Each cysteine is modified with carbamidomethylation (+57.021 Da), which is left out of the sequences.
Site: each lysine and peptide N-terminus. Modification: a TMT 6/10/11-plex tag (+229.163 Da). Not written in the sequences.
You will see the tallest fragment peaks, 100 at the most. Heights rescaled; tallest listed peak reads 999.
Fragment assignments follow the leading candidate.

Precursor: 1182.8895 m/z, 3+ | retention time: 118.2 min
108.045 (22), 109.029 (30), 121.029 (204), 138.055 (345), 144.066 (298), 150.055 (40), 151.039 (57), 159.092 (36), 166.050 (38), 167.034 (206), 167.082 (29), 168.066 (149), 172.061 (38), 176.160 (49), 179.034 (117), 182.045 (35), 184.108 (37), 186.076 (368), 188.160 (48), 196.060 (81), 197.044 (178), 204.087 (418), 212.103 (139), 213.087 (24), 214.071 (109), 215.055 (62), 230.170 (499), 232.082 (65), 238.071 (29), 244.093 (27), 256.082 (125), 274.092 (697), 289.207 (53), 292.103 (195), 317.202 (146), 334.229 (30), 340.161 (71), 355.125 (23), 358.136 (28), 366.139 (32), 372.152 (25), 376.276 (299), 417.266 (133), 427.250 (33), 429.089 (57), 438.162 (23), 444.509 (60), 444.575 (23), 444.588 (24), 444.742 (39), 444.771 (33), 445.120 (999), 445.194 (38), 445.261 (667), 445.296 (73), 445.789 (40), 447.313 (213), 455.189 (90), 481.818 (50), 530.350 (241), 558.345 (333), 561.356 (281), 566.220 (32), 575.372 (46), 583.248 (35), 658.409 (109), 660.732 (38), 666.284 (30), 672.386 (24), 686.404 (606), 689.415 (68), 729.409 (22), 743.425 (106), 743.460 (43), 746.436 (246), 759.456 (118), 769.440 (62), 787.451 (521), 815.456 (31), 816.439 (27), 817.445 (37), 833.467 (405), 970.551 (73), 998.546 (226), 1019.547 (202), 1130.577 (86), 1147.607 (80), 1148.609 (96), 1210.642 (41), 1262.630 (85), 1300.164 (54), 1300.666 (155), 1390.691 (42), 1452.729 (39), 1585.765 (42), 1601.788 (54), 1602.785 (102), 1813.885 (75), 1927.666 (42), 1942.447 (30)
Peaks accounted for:
376.276  y1 +K
447.313  y2 +A
561.356  y3 +N
689.415  y4 +Q
746.436  y5 +G
833.467  y6 +S
1019.547  y7 +W
1147.607  y8 +Q
1262.630  y9 +D
1390.691  y10 +Q
1601.788  y12 +PN
317.202  b1 +S
445.261  b2 +Q
558.345  b3 +I
686.404  b4 +Q
787.451  b5 +T
998.546  b7 +PN
1452.729  b11
672.386  y4-NH3
729.409  y5-NH3
815.456  y6-H2O
816.439  y6-NH3
1130.577  y8-NH3
427.250  b2-H2O
769.440  b5-H2O
289.207  a1
417.266  a2
530.350  a3
658.409  a4
759.456  a5
970.551  a7
138.055  HexNAc fragment
144.066  HexNAc fragment
168.066  HexNAc-2H2O
186.076  HexNAc-H2O
204.087  HexNAc
274.092  NeuAc-H2O
292.103  NeuAc
366.139  HexHexNAc
1300.164  Y0(2+)
184.108  PN-CO internal
212.103  PN internal
244.093  QD internal
340.161  PNQ internal
358.136  NQD internal
372.152  QDQ internal
455.189  PNQD internal
583.248  PNQDQ internal
666.284  PNPNQD internal
159.092  Imm-W
230.170  whole tag
1148.609  y8 13C
1300.666  Y0(2+) 13C
1602.785  y12 13C
Top hit: SQIQTPNPNQDQWSGQNAK with O-linked sugar of composition HexNAc1Hex1NeuAc2 (+947.323 Da); the site is not settled 90%
Observed mass: 3545.647 Da

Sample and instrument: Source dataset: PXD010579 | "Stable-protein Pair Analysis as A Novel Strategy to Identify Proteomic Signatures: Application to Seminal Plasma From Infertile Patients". Origin (species): Homo sapiens. Conditions of this sample: material: seminal plasma. Protein cleavage by trypsin. The measurements used LTQ Orbitrap Velos as the mass spectrometer and HCD for fragmentation.